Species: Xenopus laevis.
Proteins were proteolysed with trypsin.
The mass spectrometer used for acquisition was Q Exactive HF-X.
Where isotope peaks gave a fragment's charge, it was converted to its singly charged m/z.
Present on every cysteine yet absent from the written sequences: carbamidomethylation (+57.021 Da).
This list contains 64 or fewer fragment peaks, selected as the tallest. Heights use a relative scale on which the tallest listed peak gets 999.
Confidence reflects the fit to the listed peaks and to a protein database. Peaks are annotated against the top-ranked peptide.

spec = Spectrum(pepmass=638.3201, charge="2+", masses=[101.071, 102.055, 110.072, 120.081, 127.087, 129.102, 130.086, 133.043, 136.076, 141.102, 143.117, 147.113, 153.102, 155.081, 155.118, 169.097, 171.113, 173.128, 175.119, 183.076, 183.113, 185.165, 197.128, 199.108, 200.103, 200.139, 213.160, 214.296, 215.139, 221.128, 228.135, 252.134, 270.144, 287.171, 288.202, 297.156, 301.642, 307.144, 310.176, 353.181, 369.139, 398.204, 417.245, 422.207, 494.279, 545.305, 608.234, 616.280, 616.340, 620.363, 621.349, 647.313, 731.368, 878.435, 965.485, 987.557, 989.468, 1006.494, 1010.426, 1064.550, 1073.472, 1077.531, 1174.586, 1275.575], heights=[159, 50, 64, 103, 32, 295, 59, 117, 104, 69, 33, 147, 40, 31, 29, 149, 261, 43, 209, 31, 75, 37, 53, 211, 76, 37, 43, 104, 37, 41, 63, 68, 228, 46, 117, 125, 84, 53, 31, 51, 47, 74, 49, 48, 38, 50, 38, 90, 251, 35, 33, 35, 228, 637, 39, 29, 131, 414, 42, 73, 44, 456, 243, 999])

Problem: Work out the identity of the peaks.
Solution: 101.07: imm(Q); 102.06: imm(E); 120.08: imm(F); 141.10: PA-CO internal; 169.10: PA internal; 171.11: a2; 175.12: y1; 199.11: b2; 200.10: AQ internal; 252.13: b3-H2O; 270.14: b3; 288.20: y2; 297.16: PAQ internal; 398.20: b4; 417.25: y3; 545.31: y4; 616.34: y5; 731.37: y6; 878.44: y7; 989.47: y8-NH3; 1006.49: y8; 1077.53: y9; 1174.59: y10

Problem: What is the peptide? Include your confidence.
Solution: TPAQFDAQELR
Confidence: very strong
Could also be: none found

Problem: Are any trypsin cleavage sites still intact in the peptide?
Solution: Zero.

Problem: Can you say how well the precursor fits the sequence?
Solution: m/z (calc) = 638.3200; error = +0.1 ppm.